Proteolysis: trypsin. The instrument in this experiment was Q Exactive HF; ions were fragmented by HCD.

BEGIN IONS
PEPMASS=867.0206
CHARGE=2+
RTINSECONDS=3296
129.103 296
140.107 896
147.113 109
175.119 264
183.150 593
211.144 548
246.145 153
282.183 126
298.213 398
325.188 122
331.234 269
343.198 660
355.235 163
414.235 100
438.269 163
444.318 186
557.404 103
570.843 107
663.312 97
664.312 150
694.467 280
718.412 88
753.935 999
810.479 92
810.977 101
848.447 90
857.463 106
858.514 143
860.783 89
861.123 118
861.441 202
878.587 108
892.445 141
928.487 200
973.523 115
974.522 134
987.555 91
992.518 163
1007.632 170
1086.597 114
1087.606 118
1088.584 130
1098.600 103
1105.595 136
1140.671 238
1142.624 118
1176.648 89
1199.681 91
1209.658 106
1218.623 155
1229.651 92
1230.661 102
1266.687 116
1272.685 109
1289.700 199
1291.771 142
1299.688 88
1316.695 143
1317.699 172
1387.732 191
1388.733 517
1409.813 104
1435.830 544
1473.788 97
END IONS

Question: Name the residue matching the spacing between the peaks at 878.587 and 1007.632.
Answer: gap=129.045; residue=glutamate (E); residue mass=129.043

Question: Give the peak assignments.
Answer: y1 +K (147.113), y2 +K[Propionyl] (331.234), y3 +I (444.318), y4 +I (557.404), y5 +H (694.467), y7 +AI (878.587), y8 +E (1007.632), y11 +GNL (1291.771), y13 +GS (1435.830), y13^2+ (718.412), y14^2+ +K[Propionyl] (810.479), b2 +LK[Propionyl] (298.213), b3 +G (355.235), b11 (1176.648), y1-18 (129.103), b12-17 (1272.685), parent-17^2+ (858.514), y14^2+ M+1 (810.977)

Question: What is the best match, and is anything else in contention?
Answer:
1. LK[Propionyl]GSGNLEAIHIIK[Propionyl]K [good, 90%]

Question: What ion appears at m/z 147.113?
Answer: That's y1 at m/z 147.113, in other words the last residue (K), charge 1+.

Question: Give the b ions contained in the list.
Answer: b2, b3 and b11.